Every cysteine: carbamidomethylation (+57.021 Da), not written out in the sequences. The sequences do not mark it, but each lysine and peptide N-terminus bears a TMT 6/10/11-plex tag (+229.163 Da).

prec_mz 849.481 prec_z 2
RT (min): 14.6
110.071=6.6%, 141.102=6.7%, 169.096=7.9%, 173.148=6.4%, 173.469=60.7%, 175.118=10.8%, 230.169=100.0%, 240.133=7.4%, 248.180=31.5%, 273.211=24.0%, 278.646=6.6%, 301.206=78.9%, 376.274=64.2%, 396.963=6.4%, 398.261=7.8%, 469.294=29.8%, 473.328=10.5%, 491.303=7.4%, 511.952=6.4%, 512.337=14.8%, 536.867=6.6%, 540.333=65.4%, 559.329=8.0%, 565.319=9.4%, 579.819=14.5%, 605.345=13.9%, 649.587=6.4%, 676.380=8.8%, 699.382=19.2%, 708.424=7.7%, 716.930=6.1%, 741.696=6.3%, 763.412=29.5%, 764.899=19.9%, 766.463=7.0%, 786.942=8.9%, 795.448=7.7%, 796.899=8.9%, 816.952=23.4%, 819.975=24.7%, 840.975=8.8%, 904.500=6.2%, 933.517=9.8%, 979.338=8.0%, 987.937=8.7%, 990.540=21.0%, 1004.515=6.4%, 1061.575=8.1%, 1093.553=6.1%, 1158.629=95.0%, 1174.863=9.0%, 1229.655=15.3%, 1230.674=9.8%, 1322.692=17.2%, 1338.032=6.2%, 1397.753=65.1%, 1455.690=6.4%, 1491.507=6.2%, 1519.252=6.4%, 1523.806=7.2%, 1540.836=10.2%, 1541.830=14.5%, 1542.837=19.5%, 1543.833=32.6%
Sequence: APAAPAGGLSANDK
Probability correct: 0.99
Modified residues: only the fixed ones
Chemical formula: C68[13C]8H126N18[15N]2O23
Calculated monoisotopic mass: 1696.9514 Da
Bond coverage: 12 of 13
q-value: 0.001
Taxon: Chaetomium thermophilum
Neutral mass: 1696.947 Da
Cleavage: one end was not made by the enzyme
Ion assignments: 230.169 whole tag, 1158.629 y10, 301.206 b1, 540.333 b4, 1397.753 y13, 376.274 y1, 469.294 b3, 763.412 y5, 273.211 a1, 990.540 y8, 699.382 y13++, 1322.692 b13, 1229.655 y11, 512.337 a4, 579.819 y10++, 605.345 y3, 933.517 y7, 676.380 y4, 840.975 prec-NH3++, 1061.575 y9, 169.096 int(PA), 398.261 b2, 708.424 b6, 240.133 int(PAA), 491.303 y2, 141.102 int(PA-CO)

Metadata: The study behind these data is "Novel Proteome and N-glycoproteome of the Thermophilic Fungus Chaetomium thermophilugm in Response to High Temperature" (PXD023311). In terms of species, the sample is from Thermochaetoides thermophila. Recorded for this sample: strain: CGMCC 3.17990; material: mycelium; medium: CCM medium; time: 3 days growth; temperature: 30, 50 and 55 °C mixed in one TMT set; fraction: 2. Proteolysis: trypsin. MS instrument: Q Exactive Plus | fragmentation: HCD.